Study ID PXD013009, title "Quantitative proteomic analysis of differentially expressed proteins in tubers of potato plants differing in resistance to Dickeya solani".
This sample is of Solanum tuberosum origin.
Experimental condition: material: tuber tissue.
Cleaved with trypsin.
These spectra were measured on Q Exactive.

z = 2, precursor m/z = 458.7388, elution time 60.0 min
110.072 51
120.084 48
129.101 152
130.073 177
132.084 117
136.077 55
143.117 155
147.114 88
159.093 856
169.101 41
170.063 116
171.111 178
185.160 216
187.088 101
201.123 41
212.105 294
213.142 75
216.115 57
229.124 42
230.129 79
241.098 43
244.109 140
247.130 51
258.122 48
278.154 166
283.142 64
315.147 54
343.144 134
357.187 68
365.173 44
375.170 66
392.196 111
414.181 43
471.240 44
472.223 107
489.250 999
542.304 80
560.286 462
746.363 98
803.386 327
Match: LGWAPNMK
Posterior probability: 99%
Modified residues: none; Chemical formula: C42H65N11O10S; Share of listed intensity explained: 79%; Bond coverage: 7 of 7; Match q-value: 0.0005; Order not shown by the fragments: none
Marked peaks: 129.10 = y1-H2O, 143.12 = a2, 147.11 = y1, 159.09 = immonium W, 171.11 = b2, 212.11 = internal PN, 216.12 = internal GW-CO, 230.13 = internal WA-CO, 244.11 = internal GW, 258.12 = internal WA, 278.15 = y2, 283.14 = internal APN, 315.15 = internal GWA, 343.14 = internal PNM, 357.19 = b3, 365.17 = y6-NH3^2+, 375.17 = y3-NH3, 392.20 = y3, 414.18 = internal APNM, 471.24 = y4-H2O, 472.22 = y4-NH3, 489.25 = y4, 560.29 = y5, 746.36 = y6, 803.39 = y7